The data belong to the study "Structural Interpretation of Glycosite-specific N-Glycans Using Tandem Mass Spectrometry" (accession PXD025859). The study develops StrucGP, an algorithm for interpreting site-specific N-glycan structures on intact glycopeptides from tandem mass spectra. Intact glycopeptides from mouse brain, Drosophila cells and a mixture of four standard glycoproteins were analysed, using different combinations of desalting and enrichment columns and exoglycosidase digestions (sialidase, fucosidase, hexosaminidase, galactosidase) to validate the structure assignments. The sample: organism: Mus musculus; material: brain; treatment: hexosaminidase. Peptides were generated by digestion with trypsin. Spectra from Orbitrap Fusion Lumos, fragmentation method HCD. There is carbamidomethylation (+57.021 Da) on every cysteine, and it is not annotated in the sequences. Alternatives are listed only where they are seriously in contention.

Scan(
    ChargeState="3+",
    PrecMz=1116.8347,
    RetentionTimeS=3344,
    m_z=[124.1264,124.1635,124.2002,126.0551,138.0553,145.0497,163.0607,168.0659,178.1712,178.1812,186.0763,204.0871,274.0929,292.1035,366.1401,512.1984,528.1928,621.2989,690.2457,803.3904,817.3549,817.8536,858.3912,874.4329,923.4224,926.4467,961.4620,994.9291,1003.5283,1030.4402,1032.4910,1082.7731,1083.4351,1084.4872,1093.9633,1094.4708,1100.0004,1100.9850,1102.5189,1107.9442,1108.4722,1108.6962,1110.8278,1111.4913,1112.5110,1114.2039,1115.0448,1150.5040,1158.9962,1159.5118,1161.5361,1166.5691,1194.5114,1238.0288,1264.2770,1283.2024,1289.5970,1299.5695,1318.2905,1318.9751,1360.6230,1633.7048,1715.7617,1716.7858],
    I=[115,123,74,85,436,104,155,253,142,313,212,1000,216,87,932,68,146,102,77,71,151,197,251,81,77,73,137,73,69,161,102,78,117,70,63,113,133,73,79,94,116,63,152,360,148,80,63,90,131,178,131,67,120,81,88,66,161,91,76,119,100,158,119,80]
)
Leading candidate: PESVSHPEEASPEEQPEEAGAEASAEEEQLR
Estimated confidence: 90%
Runners-up: none
Mods: none | Formula: C137H210N38O60 | Intensity explained: 29% | Bond coverage: 9 of 30 | Observed mass: 3347.482 Da | Specificity: one end was not made by the enzyme
Fragment ions: y6 at 803.3904 | b15^2 at 817.3549 | b15^2+i at 817.8536 | y16^2 at 858.3912 | y7 at 874.4329 | y8 at 961.4620 | b18^2 at 994.9291 | b19^2 at 1030.4402 | y9 at 1032.4910 | b21^2 at 1094.4708 | y20^2 at 1100.0004 | p-H2O^3 at 1110.8278 | b11 at 1150.5040 | b22^2 at 1158.9962 | y10 at 1161.5361 | b23^2 at 1194.5114 | b24^2 at 1238.0288 | y12 at 1289.5970 | y24-NH3^2 at 1299.5695 | y13 at 1360.6230 | b15 at 1633.7048 | y16 at 1715.7617